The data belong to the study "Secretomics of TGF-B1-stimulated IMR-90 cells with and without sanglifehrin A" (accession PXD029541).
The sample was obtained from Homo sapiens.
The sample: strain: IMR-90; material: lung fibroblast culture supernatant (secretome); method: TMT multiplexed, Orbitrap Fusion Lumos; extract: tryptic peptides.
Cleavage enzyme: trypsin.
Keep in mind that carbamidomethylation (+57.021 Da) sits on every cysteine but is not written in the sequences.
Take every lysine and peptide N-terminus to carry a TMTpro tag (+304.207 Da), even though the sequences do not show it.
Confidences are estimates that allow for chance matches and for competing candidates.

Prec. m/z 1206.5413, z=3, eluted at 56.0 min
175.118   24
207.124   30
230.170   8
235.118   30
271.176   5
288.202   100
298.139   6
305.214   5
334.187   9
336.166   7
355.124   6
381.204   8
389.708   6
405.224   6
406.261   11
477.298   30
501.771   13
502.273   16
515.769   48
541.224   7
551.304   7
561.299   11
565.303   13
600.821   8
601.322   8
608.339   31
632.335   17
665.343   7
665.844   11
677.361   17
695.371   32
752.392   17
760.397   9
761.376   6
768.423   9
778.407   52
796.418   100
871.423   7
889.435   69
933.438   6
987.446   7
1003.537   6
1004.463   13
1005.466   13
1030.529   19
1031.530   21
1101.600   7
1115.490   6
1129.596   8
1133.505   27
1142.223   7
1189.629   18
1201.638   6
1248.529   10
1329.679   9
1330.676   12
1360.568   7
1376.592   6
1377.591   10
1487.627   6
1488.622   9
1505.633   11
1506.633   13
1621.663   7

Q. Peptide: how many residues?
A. The peptide is 31 residues long.

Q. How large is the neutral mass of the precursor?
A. Evaluating 3 × (m/z − 1.00728) gives 3616.602 Da.

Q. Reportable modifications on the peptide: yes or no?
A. Yes, the peptide bears deamidation on N22.

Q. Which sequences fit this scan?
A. TAMSTPHVAEPAENEQDEQDEN[Deamidated]GAEASADLR
Chance of being right: 0.99

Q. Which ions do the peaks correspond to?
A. y1 +R (175.118), y2 +L (288.202), y5 +SAD (561.299), y6 +A (632.335), y7 +E (761.376), y9 +GA (889.435), y10 +N[Deamidated] (1004.463), y11 +E (1133.505), y12 +D (1248.529), y13 +Q (1376.592), y14 +E (1505.633), b1 +T (406.261), b2 +A (477.298), b3 +M (608.339), b4 +S (695.371), b5 +T (796.418), b7 +PH (1030.529), b7++ (515.769), b8 +V (1129.596), b8++ (565.303), b9++ +A (600.821), b10 +E (1329.679), b10++ (665.343), y2-NH3 (271.176), y9-H2O (871.423), y11-H2O (1115.490), y14-H2O (1487.627), b4-H2O (677.361), b5-H2O (778.407), a5 (768.423), a8 (1101.600), internal PH-CO (207.124), internal PH (235.118), internal AEP (298.139), internal PHV (334.187), internal TPH (336.166), internal PHVA (405.224), internal PAENE (541.224), intact tag (305.214), b9++ isotope (601.322), b10++ isotope (665.844), y10 isotope (1005.466), b7 isotope (1031.530), b10 isotope (1330.676), y14-H2O isotope (1488.622), y14 isotope (1506.633)

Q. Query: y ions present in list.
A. y1, y2, y5, y6, y7, y9, y10, y11, y12, y13 and y14.

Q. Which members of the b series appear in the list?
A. b1, b2, b3, b4, b5, b7, b8, b9 and b10.

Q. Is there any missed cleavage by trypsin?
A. None.